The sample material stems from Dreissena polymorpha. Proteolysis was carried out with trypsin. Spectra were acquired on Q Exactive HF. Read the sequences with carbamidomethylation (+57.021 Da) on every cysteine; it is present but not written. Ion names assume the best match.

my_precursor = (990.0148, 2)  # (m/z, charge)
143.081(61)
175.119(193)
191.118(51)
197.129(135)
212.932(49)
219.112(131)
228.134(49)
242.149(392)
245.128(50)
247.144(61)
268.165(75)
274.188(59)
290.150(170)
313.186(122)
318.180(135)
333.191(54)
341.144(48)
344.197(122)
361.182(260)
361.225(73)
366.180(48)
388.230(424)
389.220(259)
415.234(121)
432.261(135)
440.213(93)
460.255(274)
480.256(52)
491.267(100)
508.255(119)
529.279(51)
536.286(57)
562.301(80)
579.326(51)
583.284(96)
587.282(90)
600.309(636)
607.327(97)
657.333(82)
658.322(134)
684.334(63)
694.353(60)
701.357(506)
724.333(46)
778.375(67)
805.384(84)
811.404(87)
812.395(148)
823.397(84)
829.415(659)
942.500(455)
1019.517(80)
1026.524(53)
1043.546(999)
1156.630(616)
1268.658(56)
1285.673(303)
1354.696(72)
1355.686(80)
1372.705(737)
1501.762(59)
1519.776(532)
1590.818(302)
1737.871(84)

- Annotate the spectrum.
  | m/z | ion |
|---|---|
| 175.119 | y1+ |
| 274.188 | y2+ |
| 388.230 | y3+ |
| 600.309 | y5+ |
| 701.357 | y6+ |
| 829.415 | y7+ |
| 942.500 | y8+ |
| 1043.546 | y9+ |
| 1156.630 | y10+ |
| 1285.673 | y11+ |
| 1372.705 | y12+ |
| 1519.776 | y13+ |
| 1590.818 | y14+ |
| 1737.871 | y15+ |
| 143.081 | b2+ |
| 242.149 | b3+ |
| 389.220 | b4+ |
| 460.255 | b5+ |
| 607.327 | b6+ |
| 694.353 | b7+ |
| 823.397 | b8+ |
| 583.284 | y5-NH3+ |
| 684.334 | y6-NH3+ |
| 811.404 | y7-H2O+ |
| 812.395 | y7-NH3+ |
| 1026.524 | y9-NH3+ |
| 1354.696 | y12-H2O+ |
| 1355.686 | y12-NH3+ |
| 1501.762 | y13-H2O+ |
| 805.384 | b8-H2O+ |
| 1019.517 | b10-H2O+ |
| 361.225 | a4+ |
| 432.261 | a5+ |
| 579.326 | a6+ |
| 191.118 | int(FA-CO) |
| 219.112 | int(FA) |
| 247.144 | int(VF) |
| 318.180 | int(AVF) |
| 366.180 | int(FAF) |

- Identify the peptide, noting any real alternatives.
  {"AAVFAFSEITIQTPDNVR": "confident, 99%"}